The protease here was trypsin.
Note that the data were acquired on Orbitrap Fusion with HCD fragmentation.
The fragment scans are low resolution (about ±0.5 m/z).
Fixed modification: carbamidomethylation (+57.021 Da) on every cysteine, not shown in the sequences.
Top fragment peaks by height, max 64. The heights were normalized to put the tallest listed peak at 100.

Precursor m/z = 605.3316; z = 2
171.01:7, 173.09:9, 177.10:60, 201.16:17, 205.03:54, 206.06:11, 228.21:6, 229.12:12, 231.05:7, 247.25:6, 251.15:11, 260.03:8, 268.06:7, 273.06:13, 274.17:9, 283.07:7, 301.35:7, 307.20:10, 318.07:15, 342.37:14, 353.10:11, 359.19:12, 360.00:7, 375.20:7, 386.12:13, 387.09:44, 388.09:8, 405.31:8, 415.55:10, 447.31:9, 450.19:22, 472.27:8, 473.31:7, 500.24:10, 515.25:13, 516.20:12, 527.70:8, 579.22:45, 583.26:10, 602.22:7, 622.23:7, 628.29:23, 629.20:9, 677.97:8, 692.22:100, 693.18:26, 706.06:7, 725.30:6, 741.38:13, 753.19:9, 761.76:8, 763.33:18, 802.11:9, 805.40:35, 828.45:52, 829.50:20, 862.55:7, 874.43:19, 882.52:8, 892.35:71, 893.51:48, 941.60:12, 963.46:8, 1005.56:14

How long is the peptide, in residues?
11 residues.

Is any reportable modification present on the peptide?
Modified: yes (oxidation on M9).

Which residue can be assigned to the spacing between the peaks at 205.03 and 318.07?
Gap 113.04: leucine or isoleucine (L/I), residue mass 113.08.

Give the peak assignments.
[(450.19, "y4"), (579.22, "y5"), (692.22, "y6"), (805.40, "y7"), (892.35, "y8"), (1005.56, "y9"), (205.03, "b2"), (318.07, "b3"), (405.31, "b4"), (228.21, "y2-H2O"), (229.12, "y2-NH3"), (375.20, "y3-H2O"), (874.43, "y8-H2O"), (387.09, "b4-H2O"), (500.24, "b5-H2O"), (177.10, "a2"), (388.09, "b4-H2O iso1"), (693.18, "y6 iso1"), (893.51, "y8 iso1")]

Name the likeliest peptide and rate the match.
GFLSILEGM[Oxidation]VK - 99%

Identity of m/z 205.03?
m/z 205.03 is identified as b2, representing the first 2 residues (GF), charge 1+.

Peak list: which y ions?
y4, y5, y6, y7, y8 and y9.

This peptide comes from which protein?
DAK2 domain fusion protein YloV (HMPREF0389_00868, D6GQ93), residues 188 to 198.